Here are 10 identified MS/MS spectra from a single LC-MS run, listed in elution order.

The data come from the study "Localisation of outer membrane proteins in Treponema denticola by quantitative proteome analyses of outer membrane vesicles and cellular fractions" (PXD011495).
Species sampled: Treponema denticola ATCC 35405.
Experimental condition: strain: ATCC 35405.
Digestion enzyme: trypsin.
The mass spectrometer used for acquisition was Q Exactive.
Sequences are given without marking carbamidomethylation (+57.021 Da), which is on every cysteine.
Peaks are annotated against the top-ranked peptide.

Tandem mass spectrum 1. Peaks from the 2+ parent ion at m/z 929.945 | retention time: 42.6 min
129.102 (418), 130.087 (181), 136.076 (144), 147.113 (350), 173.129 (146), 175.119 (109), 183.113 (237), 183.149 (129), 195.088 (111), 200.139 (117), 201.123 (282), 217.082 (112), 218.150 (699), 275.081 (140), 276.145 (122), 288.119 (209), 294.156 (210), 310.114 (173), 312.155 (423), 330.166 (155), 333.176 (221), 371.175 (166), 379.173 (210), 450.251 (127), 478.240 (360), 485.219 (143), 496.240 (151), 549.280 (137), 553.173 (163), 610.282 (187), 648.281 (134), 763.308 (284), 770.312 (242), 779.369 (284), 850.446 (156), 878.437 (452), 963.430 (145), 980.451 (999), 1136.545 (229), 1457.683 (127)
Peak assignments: [(147.113, "y1"), (218.150, "y2"), (333.176, "y3"), (496.240, "y4"), (610.282, "y5"), (770.312, "y6"), (980.451, "y8"), (1136.545, "y10"), (1457.683, "y13"), (201.123, "b2"), (330.166, "b3"), (779.369, "b8"), (878.437, "b9"), (129.102, "y1-H2O"), (130.087, "y1-NH3"), (200.139, "y2-H2O"), (963.430, "y8-NH3"), (183.113, "b2-H2O"), (312.155, "b3-H2O"), (173.129, "a2"), (850.446, "a9"), (195.088, "int HG"), (217.082, "int SE"), (275.081, "int CN"), (288.119, "int SEA"), (294.156, "int HGV"), (371.175, "int PIC"), (379.173, "int PSHG"), (478.240, "int PSHGV"), (485.219, "int PICN"), (553.173, "int CNYD"), (648.281, "int PICNY"), (763.308, "int PICNYD"), (136.076, "Imm-Y")]
Match: LSEAPSHGVPICNYDAK at M+1
Confidence: 99%
Formula: C80H124N22O27S
Calculated mass: 1856.8727 Da
Explained intensity: 92%

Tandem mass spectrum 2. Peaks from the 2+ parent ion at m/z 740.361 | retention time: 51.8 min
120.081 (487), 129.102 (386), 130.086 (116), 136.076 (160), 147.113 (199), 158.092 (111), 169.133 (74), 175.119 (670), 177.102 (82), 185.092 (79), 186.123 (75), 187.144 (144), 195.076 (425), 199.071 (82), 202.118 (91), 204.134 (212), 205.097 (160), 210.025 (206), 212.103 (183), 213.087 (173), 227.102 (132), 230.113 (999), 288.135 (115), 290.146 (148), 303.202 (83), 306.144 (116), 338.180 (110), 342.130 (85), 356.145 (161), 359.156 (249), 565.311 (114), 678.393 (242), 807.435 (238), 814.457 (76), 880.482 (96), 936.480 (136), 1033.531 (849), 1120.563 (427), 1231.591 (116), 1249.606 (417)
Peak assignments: [(175.119, "y1"), (338.180, "y2"), (565.311, "y4"), (678.393, "y5"), (807.435, "y6"), (936.480, "y7"), (1033.531, "y8"), (1120.563, "y9"), (1249.606, "y10"), (230.113, "b2"), (359.156, "b3"), (158.092, "y1-NH3"), (1231.591, "y10-H2O"), (212.103, "b2-H2O"), (213.087, "b2-NH3"), (342.130, "b3-NH3"), (202.118, "a2"), (185.092, "int SP"), (227.102, "int PE"), (356.145, "int PEE"), (136.076, "Imm-Y")]
Match: TQESPEELNLYR at M+1
Confidence: 99%
Formula: C63H99N17O24
Calculated mass: 1477.7049 Da
Explained intensity: 64%

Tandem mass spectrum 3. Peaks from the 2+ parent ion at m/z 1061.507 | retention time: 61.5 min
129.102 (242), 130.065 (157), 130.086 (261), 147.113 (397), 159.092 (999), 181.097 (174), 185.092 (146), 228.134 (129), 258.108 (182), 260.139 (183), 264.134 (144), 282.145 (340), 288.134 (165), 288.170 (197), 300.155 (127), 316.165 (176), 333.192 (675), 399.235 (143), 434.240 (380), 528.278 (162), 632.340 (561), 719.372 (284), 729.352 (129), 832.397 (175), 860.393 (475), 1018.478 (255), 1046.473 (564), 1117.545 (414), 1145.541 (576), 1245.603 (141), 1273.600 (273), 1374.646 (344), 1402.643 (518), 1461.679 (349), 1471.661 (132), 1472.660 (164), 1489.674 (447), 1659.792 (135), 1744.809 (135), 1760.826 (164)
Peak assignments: [(147.113, "y1"), (333.192, "y2"), (434.240, "y3"), (632.340, "y5"), (719.372, "y6"), (399.235, "b3"), (528.278, "b4"), (729.352, "b6"), (860.393, "b7"), (1046.473, "b8"), (1145.541, "b9"), (1273.600, "b10"), (1402.643, "b11"), (1489.674, "b12"), (129.102, "y1-H2O"), (130.086, "y1-NH3"), (316.165, "y2-NH3"), (1374.646, "y11-H2O"), (1461.679, "y12-H2O"), (1471.661, "b12-H2O"), (1472.660, "b12-NH3"), (832.397, "a7"), (1018.478, "a8"), (1117.545, "a9"), (1245.603, "a10"), (185.092, "int SP"), (228.134, "int VQ"), (258.108, "int QE"), (260.139, "int TW-CO"), (282.145, "int PTT-H2O"), (288.134, "int TW"), (300.155, "int PTT"), (159.092, "Imm-W")]
Match: RLEENSMWVQESPTTWK at M+1
Confidence: 99%
Formula: C93H141N25O30S
Calculated mass: 2119.9997 Da
Explained intensity: 90%

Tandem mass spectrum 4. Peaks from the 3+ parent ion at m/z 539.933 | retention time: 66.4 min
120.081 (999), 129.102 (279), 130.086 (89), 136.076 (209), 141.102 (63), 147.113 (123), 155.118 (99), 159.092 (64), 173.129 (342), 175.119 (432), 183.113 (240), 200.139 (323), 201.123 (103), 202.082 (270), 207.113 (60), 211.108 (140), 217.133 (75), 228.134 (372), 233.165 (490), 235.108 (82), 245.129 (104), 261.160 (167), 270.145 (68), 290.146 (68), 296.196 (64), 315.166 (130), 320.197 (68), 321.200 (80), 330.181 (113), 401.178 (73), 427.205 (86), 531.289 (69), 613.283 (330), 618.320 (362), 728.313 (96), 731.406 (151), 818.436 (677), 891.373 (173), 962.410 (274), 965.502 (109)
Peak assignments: [(175.119, "y1"), (290.146, "y2"), (427.205, "y3"), (613.283, "y4"), (728.313, "y5"), (891.373, "y6"), (962.410, "y7"), (228.134, "b2"), (211.108, "b2-NH3"), (200.139, "a2"), (315.166, "int NIS"), (136.076, "Imm-Y"), (159.092, "Imm-W")]
Match: LNISNIAYDWHDR at M+1
Confidence: 99%
Formula: C72H105N21O22
Calculated mass: 1615.7743 Da
Explained intensity: 33%

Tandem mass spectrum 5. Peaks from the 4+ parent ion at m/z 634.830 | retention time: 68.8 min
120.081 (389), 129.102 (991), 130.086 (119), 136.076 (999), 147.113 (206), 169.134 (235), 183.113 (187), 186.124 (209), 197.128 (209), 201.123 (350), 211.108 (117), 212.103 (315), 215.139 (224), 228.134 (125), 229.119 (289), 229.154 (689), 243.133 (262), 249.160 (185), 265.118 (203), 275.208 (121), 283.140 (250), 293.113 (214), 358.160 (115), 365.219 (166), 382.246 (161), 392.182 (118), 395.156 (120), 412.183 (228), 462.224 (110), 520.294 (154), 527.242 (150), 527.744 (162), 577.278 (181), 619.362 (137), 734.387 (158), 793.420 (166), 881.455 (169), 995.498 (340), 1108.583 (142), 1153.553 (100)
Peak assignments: [(147.113, "y1"), (275.208, "y2"), (520.294, "y4"), (619.362, "y5"), (734.387, "y6"), (881.455, "y7"), (995.498, "y8"), (1108.583, "y9"), (186.124, "b2"), (382.246, "b4"), (793.420, "b8"), (129.102, "y1-H2O"), (130.086, "y1-NH3"), (365.219, "b4-NH3"), (183.113, "b4-NH3++"), (283.140, "int PNA"), (358.160, "int EVE"), (392.182, "int VEY"), (412.183, "int PNAE"), (120.081, "Imm-F"), (136.076, "Imm-Y")]
Match: GKPVPNAEIEVEYINFDVNMKK at M+2
Confidence: 99%
Formula: C114H180N28O35S
Calculated mass: 2533.2887 Da
Explained intensity: 57%

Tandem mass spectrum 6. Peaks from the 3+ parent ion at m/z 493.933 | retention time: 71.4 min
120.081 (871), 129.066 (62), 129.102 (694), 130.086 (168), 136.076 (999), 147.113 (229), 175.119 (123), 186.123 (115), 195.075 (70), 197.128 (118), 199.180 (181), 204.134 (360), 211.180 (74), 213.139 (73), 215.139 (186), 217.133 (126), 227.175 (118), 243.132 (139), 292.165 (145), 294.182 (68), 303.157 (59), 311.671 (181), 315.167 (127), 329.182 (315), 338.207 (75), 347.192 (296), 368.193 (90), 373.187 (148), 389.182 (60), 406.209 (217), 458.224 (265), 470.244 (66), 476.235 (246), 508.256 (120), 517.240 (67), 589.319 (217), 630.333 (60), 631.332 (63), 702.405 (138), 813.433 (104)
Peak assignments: [(147.113, "y1"), (204.134, "y2"), (347.192, "y3"), (476.235, "y4"), (589.319, "y5"), (702.405, "y6"), (292.165, "b2"), (406.209, "b3"), (129.102, "y1-H2O"), (130.086, "y1-NH3"), (186.123, "y2-H2O"), (329.182, "y3-H2O"), (458.224, "y4-H2O"), (813.433, "y7-NH3"), (389.182, "b3-NH3"), (243.132, "b4-H2O++"), (199.180, "int LL-CO"), (227.175, "int LL"), (373.187, "int PFQ"), (120.081, "Imm-F"), (136.076, "Imm-Y")]
Match: YKNPFQLLEE(me)GK
Confidence: 85%
Close rivals: another sequence or form - 15%
Formula: C69H106N16O20
Calculated mass: 1478.7769 Da
Explained intensity: 77%

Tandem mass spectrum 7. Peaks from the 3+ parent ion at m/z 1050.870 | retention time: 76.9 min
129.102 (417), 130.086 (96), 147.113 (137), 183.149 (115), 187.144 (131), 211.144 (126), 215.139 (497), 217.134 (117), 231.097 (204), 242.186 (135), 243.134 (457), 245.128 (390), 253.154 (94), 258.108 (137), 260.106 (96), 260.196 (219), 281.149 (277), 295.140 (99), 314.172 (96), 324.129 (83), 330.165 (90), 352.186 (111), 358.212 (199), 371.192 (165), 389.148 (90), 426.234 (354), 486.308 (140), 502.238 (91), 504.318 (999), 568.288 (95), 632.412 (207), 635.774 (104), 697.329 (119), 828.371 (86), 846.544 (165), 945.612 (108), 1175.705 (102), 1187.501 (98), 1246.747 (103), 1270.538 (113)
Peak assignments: [(147.113, "y1"), (260.196, "y2"), (504.318, "y4"), (632.412, "y5"), (846.544, "y7"), (945.612, "y8"), (1175.705, "y10"), (1246.747, "y11"), (243.134, "b2"), (314.172, "b3"), (371.192, "b4"), (502.238, "b5"), (129.102, "y1-H2O"), (130.086, "y1-NH3"), (242.186, "y2-H2O"), (486.308, "y4-H2O"), (215.139, "a2"), (183.149, "int PL-CO"), (211.144, "int PL"), (217.134, "int PF-CO"), (231.097, "int TE"), (245.128, "int PF"), (258.108, "int EAG"), (260.106, "int AGM"), (324.129, "int GHE"), (330.165, "int TEV"), (358.212, "int PFI"), (389.148, "int EAGM"), (568.288, "int PLYGH"), (697.329, "int PLYGHE")]
Match: LEAGMPLYGHEMTEETLATEVTLKPFIK at M+2
Confidence: 90%
Formula: C142H226N32O44S2
Calculated mass: 3147.5872 Da
Explained intensity: 80%

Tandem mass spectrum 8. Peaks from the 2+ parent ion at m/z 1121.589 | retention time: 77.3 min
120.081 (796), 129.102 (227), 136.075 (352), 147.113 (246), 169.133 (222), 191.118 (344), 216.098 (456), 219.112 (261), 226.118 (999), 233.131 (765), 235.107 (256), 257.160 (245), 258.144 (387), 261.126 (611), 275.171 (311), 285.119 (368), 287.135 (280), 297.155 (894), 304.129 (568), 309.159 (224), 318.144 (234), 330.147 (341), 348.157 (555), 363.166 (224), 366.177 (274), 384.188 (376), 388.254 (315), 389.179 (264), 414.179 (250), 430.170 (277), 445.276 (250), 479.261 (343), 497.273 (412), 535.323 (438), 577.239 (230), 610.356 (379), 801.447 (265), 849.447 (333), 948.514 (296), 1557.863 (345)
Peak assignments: [(147.113, "y1"), (275.171, "y2"), (388.254, "y3"), (535.323, "y4"), (849.447, "y7"), (948.514, "y8"), (1557.863, "y14"), (219.112, "b2"), (363.166, "b4"), (129.102, "y1-H2O"), (257.160, "y2-H2O"), (258.144, "y2-NH3"), (191.118, "a2"), (216.098, "int SGA"), (287.135, "int QAS"), (297.155, "int PQA"), (330.147, "int SYP-H2O"), (348.157, "int SYP"), (384.188, "int PQAS"), (389.179, "int YPQ"), (497.273, "int PQASL"), (610.356, "int PQASLI"), (120.081, "Imm-F"), (136.075, "Imm-Y")]
Match: AFSGASYPQASLIVNAEFLQK at M+1
Confidence: 90%
Formula: C103H157N25O31
Calculated mass: 2240.1477 Da
Explained intensity: 60%

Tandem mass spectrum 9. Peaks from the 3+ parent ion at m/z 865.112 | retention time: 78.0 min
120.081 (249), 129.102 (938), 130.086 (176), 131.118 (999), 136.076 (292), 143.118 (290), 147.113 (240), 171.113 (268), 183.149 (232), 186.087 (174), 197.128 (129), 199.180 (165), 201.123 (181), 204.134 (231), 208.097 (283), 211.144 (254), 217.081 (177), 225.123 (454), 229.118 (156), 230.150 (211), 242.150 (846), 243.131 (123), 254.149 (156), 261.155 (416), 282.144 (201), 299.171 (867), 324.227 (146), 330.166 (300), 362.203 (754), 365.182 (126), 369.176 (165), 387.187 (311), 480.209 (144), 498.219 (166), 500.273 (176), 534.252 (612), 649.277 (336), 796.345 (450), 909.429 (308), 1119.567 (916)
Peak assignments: [(147.113, "y1"), (204.134, "y2"), (261.155, "y3"), (362.203, "y4"), (534.252, "y6"), (649.277, "y7"), (796.345, "y8"), (909.429, "y9"), (1119.567, "y11"), (242.150, "b2"), (299.171, "b3"), (129.102, "y1-H2O"), (130.086, "y1-NH3"), (225.123, "b2-NH3"), (282.144, "b3-NH3"), (143.118, "int GL-CO"), (171.113, "int GL"), (183.149, "int PI-CO"), (186.087, "int QG"), (201.123, "int DI-CO"), (211.144, "int PI"), (217.081, "int TD"), (229.118, "int DI"), (230.150, "int TK"), (324.227, "int PII"), (330.166, "int LTD"), (387.187, "int GLTD"), (120.081, "Imm-F")]
Match: LQGLTDILECTTKPIIFDGDTGGK at M+1
Confidence: 90%
Formula: C113H186N28O39S
Calculated mass: 2591.3153 Da
Explained intensity: 79%

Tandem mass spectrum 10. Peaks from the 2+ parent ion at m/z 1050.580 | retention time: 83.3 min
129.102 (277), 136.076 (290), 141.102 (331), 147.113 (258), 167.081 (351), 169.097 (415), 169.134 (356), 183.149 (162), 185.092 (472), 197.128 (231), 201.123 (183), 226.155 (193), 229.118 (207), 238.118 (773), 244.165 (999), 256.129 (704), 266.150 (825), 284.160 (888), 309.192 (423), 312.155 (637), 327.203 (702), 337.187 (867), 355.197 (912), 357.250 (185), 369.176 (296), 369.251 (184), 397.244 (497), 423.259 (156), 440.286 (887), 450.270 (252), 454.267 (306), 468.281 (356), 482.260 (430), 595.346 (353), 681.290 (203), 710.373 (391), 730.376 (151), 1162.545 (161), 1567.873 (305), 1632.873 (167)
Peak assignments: [(147.113, "y1"), (244.165, "y2"), (357.250, "y3"), (169.097, "b2"), (256.129, "b3"), (355.197, "b4"), (468.281, "b5"), (129.102, "y1-H2O"), (226.155, "y2-H2O"), (1567.873, "y15-CH4SO"), (238.118, "b3-H2O"), (337.187, "b4-H2O"), (450.270, "b5-H2O"), (141.102, "a2"), (327.203, "a4"), (440.286, "a5"), (266.150, "int PSV-H2O"), (284.160, "int PSV"), (312.155, "int PVD"), (369.176, "int PVDG"), (397.244, "int PSVL"), (482.260, "int PVDGI"), (595.346, "int PVDGII"), (136.076, "Imm-Y")]
Match: APSVLPVDGIIDYAM(ox)ALLPK at M+1
Confidence: 90%
Formula: C97H159N21O28S
Calculated mass: 2098.1384 Da
Explained intensity: 75%